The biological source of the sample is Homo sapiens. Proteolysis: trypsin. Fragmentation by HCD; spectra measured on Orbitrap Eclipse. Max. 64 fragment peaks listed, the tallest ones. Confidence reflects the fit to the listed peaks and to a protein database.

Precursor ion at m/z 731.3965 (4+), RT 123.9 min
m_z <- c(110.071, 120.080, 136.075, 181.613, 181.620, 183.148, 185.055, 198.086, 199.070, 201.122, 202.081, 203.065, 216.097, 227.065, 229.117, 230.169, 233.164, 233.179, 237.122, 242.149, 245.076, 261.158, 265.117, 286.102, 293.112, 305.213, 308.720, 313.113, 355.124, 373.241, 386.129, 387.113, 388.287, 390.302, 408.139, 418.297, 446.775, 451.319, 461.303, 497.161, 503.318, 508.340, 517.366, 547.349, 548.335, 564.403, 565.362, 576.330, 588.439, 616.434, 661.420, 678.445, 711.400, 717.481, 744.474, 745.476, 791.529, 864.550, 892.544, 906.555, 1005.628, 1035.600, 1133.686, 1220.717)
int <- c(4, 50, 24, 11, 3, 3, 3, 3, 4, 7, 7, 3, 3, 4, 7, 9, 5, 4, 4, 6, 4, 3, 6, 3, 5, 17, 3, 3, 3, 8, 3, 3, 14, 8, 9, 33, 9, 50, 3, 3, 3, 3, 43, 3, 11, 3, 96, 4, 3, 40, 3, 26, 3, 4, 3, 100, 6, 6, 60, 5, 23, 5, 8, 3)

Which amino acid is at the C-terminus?
Lysine, written K.

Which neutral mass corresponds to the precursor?
In daltons, 2921.557, from (m/z − 1.00728) × 4.

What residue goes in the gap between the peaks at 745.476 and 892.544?
For a gap of 147.068, the match is phenylalanine (F), with residue mass 147.068.

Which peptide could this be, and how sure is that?
(+304.21)-IVVEFLQSNSDSTYEDLINK(+304.21)
Reliability: almost certain, 99%
Lower-ranked matches: none

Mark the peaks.
b4 (745.476); y2 (565.362); b5 (892.544); y1 (451.319); Imm-F (120.080); b2 (517.366); b3 (616.434); b1 (418.297); y3 (678.445); Imm-Y (136.075); b6 (1005.628); intact tag (305.213); y2-NH3 (548.335); YED internal (408.139); b7 (1133.686); a1 (390.302); VE internal (229.117); SN internal (202.081); VE-CO internal (201.122); a5 (864.550); y4 (791.529); TY internal (265.117); LQ internal (242.149); y6 (1035.600); y5 (906.555); YE internal (293.112); FL-CO internal (233.164); a4 (717.481); TY-CO internal (237.122); ED internal (245.076); ED-H2O internal (227.065); QS internal (216.097); y2-H2O (547.349); QS-H2O internal (198.086); y3-NH3 (661.420); b8 (1220.717); SD internal (203.065); SD-H2O internal (185.055); FL internal (261.158); a3 (588.439)